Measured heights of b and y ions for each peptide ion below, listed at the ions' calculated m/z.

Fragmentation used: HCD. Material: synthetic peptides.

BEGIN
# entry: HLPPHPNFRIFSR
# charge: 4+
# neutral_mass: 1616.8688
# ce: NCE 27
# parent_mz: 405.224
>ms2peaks
(175.119, 2) = y1|(251.150, 13) = b2|(291.661, 8) = b5++|(346.194, 20) = y8+++|
(348.203, 2) = b3|(391.881, 5) = y9+++|(409.219, 2) = y3|(413.240, 3) = y6++|
(424.232, 5) = y10+++|(445.256, 17) = b4|(456.583, 24) = y11+++|(470.262, 10) = y7++|
(518.788, 100) = y8++|(522.303, 2) = y4|(582.315, 3) = b5|(587.317, 7) = y9++|
(635.844, 13) = y10++
END

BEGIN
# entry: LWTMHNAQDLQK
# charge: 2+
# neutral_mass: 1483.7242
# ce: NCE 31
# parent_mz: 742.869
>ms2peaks
(147.113, 56) = y1|(275.171, 36) = y2|(300.171, 100) = b2|(388.255, 44) = y3|
(401.218, 61) = b3|(427.703, 2) = b7++|(477.244, 65) = y8++|(491.732, 2) = b8++|
(503.282, 24) = y4|(532.259, 3) = b4|(542.764, 27) = y9++|(549.245, 22) = b9++|
(593.288, 70) = y10++|(605.787, 3) = b10++|(631.341, 19) = y5|(669.318, 30) = b5|
(669.817, 4) = b11++|(686.327, 46) = y11++|(702.378, 43) = y6|(783.361, 22) = b6|
(816.421, 79) = y7|(854.398, 18) = b7|(953.480, 91) = y8|(982.456, 13) = b8|
(1084.520, 41) = y9|(1097.483, 64) = b9|(1185.568, 75) = y10|(1210.567, 27) = b10|
(1338.626, 11) = b11|(1371.647, 2) = y11
END

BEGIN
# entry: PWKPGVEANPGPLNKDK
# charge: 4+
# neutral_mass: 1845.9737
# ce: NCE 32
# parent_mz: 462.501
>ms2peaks
(147.113, 11) = y1|(262.140, 6) = y2|(284.139, 9) = b2|(357.711, 23) = y6++|
(386.222, 1) = y7++|(390.235, 6) = y3|(397.713, 5) = b7++|(412.234, 6) = b3|
(433.232, 17) = b8++|(434.748, 21) = y8++|(479.256, 3) = y14+++|(490.253, 100) = b9++|
(491.769, 2) = y9++|(504.278, 24) = y4|(566.309, 4) = b5|(567.291, 11) = b11++|
(567.630, 1) = b16+++|(583.981, 1) = y16+++|(591.809, 3) = y11++|(617.362, 22) = y5|
(641.344, 2) = y12++|(665.377, 2) = b6|(714.414, 67) = y6|(718.381, 13) = y14++|
(771.436, 12) = y7|(794.420, 1) = b7|(865.457, 4) = b8|(868.489, 8) = y8|
(979.500, 3) = b9|(982.532, 1) = y9
END

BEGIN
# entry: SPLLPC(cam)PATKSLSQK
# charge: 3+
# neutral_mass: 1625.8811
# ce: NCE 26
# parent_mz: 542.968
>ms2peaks
(147.113, 2) = y1|(185.092, 11) = b2|(298.176, 24) = b3|(411.260, 12) = b4|
(480.280, 3) = y9++|(560.295, 5) = y10++|(562.320, 1) = y5|(608.821, 100) = y11++|
(665.363, 28) = y12++|(668.344, 1) = b6|(690.414, 1) = y6|(721.905, 18) = y13++|
(791.462, 2) = y7|(862.499, 1) = y8|(959.552, 16) = y9|(1216.635, 2) = y11
END

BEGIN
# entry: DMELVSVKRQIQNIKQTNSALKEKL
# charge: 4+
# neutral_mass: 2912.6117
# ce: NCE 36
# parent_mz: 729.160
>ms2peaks
(132.102, 5) = y1|(247.075, 80) = b2|(260.197, 40) = y2|(376.117, 100) = b3|
(389.239, 13) = y3|(489.201, 22) = b4|(502.293, 1) = y9++|(517.334, 19) = y4|
(566.322, 2) = y10++|(588.270, 3) = b5|(630.419, 6) = y5|(671.392, 4) = y17+++|
(701.456, 5) = y6|(714.090, 3) = y18+++|(747.113, 2) = y19+++|(776.124, 16) = y20+++|
(788.488, 8) = y7|(809.146, 11) = y21+++|(827.951, 2) = b14++|(846.841, 15) = y22+++|
(864.504, 2) = y15++|(885.481, 3) = b23+++|(889.855, 9) = y23+++|(891.998, 3) = b15++|
(902.531, 6) = y8|(956.028, 3) = b16++|(1003.578, 8) = y9|(1131.637, 8) = y10|
(1163.682, 2) = y20++|(1259.732, 3) = y11
END

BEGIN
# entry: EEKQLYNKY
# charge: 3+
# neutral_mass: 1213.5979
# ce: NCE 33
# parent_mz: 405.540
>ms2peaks
(182.081, 19) = y1|(259.092, 2) = b2|(294.145, 10) = y4++|(310.176, 100) = y2|
(424.219, 90) = y3|(453.222, 2) = b7++|(478.764, 2) = y7++|(515.246, 20) = b4|
(517.269, 2) = b8++|(587.282, 45) = y4|(628.330, 4) = b5|(700.366, 4) = y5|
(828.425, 2) = y6
END

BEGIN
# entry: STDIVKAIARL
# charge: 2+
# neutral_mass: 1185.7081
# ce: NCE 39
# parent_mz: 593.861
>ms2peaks
(132.102, 7) = y1|(189.087, 15) = b2|(288.203, 4) = y2|(304.114, 100) = b3|
(336.232, 7) = y6++|(359.240, 13) = y3|(385.766, 5) = y7++|(417.198, 18) = b4|
(442.308, 2) = y8++|(472.324, 17) = y4|(499.821, 5) = y9++|(516.266, 3) = b5|
(528.314, 4) = b10++|(543.361, 68) = y5|(550.345, 4) = y10++|(671.456, 94) = y6|
(715.398, 2) = b7|(770.525, 79) = y7|(883.609, 12) = y8|(998.636, 21) = y9
END

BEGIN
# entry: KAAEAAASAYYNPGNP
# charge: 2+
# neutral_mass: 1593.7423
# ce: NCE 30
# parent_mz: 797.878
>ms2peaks
(116.071, 30) = y1|(230.114, 25) = y2|(287.135, 10) = y3|(384.188, 100) = y4|
(471.256, 13) = b5|(498.231, 11) = y5|(542.293, 13) = b6|(549.267, 6) = b11++|
(606.288, 5) = b12++|(613.330, 21) = b7|(683.325, 6) = b14++|(700.362, 11) = b8|
(771.400, 29) = b9|(934.463, 51) = b10|(1097.526, 32) = b11|(1195.538, 16) = y12|
(1211.569, 98) = b12
END

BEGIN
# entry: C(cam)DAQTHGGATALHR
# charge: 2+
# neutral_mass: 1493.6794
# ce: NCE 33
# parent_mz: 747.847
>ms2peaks
(175.119, 33) = y1|(276.065, 20) = b2|(312.178, 17) = y2|(347.102, 38) = b3|
(460.246, 32) = y9++|(475.161, 12) = b4|(496.299, 10) = y4|(510.770, 11) = y10++|
(576.208, 17) = b5|(597.347, 10) = y5|(610.318, 55) = y12++|(713.267, 11) = b6|
(725.405, 25) = y7|(782.427, 100) = y8|(919.486, 65) = y9|(1020.533, 39) = y10|
(1183.516, 17) = b12|(1320.575, 12) = b13
END

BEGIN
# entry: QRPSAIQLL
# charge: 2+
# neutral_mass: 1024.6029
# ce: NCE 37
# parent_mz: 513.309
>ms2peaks
(132.102, 20) = y1|(245.186, 23) = y2|(270.648, 3) = b5++|(285.167, 16) = b2|
(327.190, 5) = b6++|(382.220, 4) = b3|(391.219, 5) = b7++|(447.761, 2) = b8++|
(469.252, 5) = b4|(540.289, 100) = b5|(653.373, 86) = b6|(781.432, 90) = b7|
(894.516, 5) = b8
END